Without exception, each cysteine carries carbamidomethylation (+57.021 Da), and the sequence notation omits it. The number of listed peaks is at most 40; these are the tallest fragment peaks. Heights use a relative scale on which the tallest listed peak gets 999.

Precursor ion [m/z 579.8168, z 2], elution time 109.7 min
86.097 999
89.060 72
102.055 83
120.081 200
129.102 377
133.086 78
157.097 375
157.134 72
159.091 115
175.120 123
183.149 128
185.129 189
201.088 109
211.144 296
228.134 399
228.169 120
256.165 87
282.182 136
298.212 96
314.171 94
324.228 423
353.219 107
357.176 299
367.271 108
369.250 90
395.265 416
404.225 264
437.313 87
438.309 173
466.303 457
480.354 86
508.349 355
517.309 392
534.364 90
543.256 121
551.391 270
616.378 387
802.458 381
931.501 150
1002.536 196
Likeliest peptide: (+43.01)-LAEWVLTQR
Conf.: very strong, 99%
PTMs: carbamylation on the N-terminus | Calculated monoisotopic mass: 1157.6193 Da | Precursor mass error: -0.2 ppm | From protein: Pogo transposable element with ZNF domain (POGZ, Q7Z3K3) | Organism: Homo sapiens | Measured neutral mass: 1157.619 Da | Order not fixed by the main ion series: T7-Q8
Interpreted peaks: [(175.120, "y1"), (404.225, "y3"), (517.309, "y4"), (616.378, "y5"), (802.458, "y6"), (931.501, "y7"), (1002.536, "y8"), (157.097, "b1"), (228.134, "b2"), (357.176, "b3"), (543.256, "b4"), (129.102, "a1"), (201.088, "AE internal"), (86.097, "Imm-L/I"), (102.055, "Imm-E"), (159.091, "Imm-W")]

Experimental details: Origin (species): Homo sapiens. Recorded for this sample: strain: U2OS; treatment: hydroxyurea; time: 2 h; extract: His10-SUMO-2 conjugate purification (denaturing). The digestion used trypsin. The peptide ions were fragmented by HCD.